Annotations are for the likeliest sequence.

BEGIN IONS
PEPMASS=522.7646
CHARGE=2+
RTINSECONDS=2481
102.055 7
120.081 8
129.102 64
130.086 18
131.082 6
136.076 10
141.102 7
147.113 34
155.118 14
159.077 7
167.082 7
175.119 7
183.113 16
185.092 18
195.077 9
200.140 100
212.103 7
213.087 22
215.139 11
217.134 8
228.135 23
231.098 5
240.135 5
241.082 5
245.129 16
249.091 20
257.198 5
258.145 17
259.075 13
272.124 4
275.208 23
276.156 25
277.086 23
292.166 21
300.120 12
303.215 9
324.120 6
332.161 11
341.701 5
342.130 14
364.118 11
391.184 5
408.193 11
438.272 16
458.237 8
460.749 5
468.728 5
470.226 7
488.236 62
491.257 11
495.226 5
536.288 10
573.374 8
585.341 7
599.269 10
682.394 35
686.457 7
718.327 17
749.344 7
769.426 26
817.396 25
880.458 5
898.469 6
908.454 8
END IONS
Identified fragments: 102.055 (imm. E) | 129.102 (y1-18) | 130.086 (y1-17) | 147.113 (y1) | 200.140 (a2) | 228.135 (b2) | 258.145 (y2-18) | 276.156 (y2) | 324.120 (int EPD-18) | 342.130 (int EPD) | 391.184 (y3) | 470.226 (y4-18) | 488.236 (y4) | 599.269 (y5-18) | 718.327 (y6) | 817.396 (y7)
Best hit: NIVTEPDEK, secure
Modified residues: none; Formula: C44H73N11O18; Calculated mass: 1043.5135 Da; Precursor error: +1.1 ppm; Intensity explained: 45%; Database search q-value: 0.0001; Protein match: Peptidase S8/S53 domain-containing protein (HMPREF0397_0100, D5RA65); Protein positions: 409-417; Protein's organism: Fusobacterium nucleatum; Precursor neutral mass: 1043.515 Da; Stretches of unproven order: N1-I2, T4-E5
Probable co-eluting peptide: M(ox)ESPFYKK (2+, m/z 523.26): 275.208 (y2) | 277.086 (b2) | 364.118 (b3) | 438.272 (y3) | 585.341 (y4) | 682.394 (y5) | 769.426 (y6) | 898.469 (y7)

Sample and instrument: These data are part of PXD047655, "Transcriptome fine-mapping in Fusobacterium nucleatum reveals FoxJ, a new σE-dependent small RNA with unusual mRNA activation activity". The sample was taken from Fusobacterium nucleatum subsp. nucleatum ATCC 23726. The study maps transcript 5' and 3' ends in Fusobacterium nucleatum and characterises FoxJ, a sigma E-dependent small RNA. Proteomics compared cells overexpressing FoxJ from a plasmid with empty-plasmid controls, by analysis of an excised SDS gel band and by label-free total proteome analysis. Experimental condition: strain: ATCC 23726; material: cells; genome: NZ_CP028109.1. The sample was digested using trypsin. Acquired on Orbitrap Fusion with HCD.